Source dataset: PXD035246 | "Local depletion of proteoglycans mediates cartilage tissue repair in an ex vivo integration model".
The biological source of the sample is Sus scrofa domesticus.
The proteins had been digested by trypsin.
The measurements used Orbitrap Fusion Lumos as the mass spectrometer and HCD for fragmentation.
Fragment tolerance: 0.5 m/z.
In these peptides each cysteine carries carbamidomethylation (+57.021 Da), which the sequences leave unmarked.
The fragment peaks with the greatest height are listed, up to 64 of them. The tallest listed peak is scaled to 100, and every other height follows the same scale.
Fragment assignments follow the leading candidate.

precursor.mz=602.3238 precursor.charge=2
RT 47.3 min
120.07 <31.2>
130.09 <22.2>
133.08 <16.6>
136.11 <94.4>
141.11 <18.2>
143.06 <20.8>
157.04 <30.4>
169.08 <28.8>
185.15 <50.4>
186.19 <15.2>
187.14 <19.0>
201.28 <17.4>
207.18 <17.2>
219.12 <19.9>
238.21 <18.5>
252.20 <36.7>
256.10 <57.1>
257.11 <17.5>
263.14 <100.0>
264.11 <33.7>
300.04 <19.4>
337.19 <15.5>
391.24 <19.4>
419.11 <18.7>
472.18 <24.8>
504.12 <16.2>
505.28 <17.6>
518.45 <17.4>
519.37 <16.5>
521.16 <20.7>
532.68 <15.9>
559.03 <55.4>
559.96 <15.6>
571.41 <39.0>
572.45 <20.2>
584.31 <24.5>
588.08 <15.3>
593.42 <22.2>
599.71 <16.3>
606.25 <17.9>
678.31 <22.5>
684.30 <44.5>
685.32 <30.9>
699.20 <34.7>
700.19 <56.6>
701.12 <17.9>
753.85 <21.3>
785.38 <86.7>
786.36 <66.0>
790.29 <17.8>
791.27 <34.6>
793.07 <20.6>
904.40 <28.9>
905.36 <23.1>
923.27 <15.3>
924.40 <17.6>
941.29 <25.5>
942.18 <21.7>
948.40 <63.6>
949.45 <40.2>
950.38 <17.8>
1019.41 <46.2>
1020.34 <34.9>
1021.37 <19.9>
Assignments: imm Y at 136.11, a2 at 157.04, y1 at 185.15, b3 at 256.10, b4 at 419.11, y3 at 472.18, y9++ at 559.03, y4 at 571.41, precursor-H2O++ at 593.42, y5 at 684.30, y6 at 785.38, y7 at 948.40, y7 iso1 at 949.45, y8 or b9 at 1019.41
Possible identities:
1) SPAYTLVWTR[Label:13C(6)15N(4)] (99%)
Chemical formula: C50[13C]6H84N10[15N]4O15
Calculated monoisotopic mass: 1202.6323 Da
Error: +0.6 ppm
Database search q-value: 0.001